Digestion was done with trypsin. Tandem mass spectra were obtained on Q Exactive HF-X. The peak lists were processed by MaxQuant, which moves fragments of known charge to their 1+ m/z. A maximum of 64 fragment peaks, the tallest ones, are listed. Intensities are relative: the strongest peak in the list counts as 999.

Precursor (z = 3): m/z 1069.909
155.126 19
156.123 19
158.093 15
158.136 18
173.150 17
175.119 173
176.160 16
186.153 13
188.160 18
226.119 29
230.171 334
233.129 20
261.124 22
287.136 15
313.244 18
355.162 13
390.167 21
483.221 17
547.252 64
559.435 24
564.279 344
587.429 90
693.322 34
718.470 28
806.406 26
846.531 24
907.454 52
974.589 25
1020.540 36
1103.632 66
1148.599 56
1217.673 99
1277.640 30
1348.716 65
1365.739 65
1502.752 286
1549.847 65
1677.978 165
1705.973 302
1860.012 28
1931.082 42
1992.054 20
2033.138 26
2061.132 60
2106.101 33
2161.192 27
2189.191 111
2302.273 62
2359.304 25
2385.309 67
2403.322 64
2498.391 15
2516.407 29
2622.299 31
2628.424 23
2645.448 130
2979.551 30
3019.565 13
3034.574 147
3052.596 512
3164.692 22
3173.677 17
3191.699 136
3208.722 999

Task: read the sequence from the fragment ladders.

Precursor at m/z 1069.909 and 3+, hence neutral mass 3206.705 Da.

y ladder (C-terminus first), start = water + proton (19.018):
y1 175.119: +156.101 = R
y 564.279: +389.160 = unidentified residues
y 693.322: +129.043 = E
y 806.406: +113.084 = L/I
y 907.454: +101.048 = T
y 1020.540: +113.086 = L/I
y 1148.599: +128.059 = Q
y 1277.640: +129.041 = E
y 1502.752: +225.112 = possibly P + Q
y 1860.012: +357.260 = K(+229.16)
Delta mass, final y ion to intact peptide (MH+): 1347.70 = unidentified residues

For the b series, read from the N-terminus and start from a proton (1.007):
b1 587.429: +586.422 = K(+229.16) with the terminal +229.16
b2 718.470: +131.041 = M
b3 846.531: +128.061 = Q
b4 974.589: +128.058 = Q
b5 1103.632: +129.043 = E
b6 1217.673: +114.041 = N
b7 1348.716: +131.043 = M
b8 1705.973: +357.257 = K(+229.16)
b10 1931.082: +225.109 = possibly P + Q

These singly charged ions give only part of the sequence: [+229.1629]-K[+229.1629]MQQENMK[+229.1629]{225.109}EQLTLE{389.160}R. L is written for L/I.

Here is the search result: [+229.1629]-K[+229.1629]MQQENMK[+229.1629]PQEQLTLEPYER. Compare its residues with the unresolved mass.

PQ weighs 225.111, for the gap of 225.109.
PYE weighs 389.159, for the gap of 389.160.
The whole peptide comes to 3206.704 Da, against 3206.705 measured.

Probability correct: 99%
Identified fragments: y1-NH3 158.093, y1 175.119, tag ion 230.171, y2-NH3 287.136, int PQE 355.162, int EPY 390.167, int PQEQ 483.221, y4-NH3 547.252, a1 559.435, y4 564.279, b1 587.429, y5 693.322, b2 718.470, y6 806.406, b3 846.531, y7 907.454, b4 974.589, y8 1020.540, b5 1103.632, y9 1148.599, b6 1217.673, y10 1277.640, b7 1348.716, y12 1502.752, a8 1677.978, b8 1705.973, y13 1860.012, b10 1931.082, b14-NH3 2385.309, b15-NH3 2498.391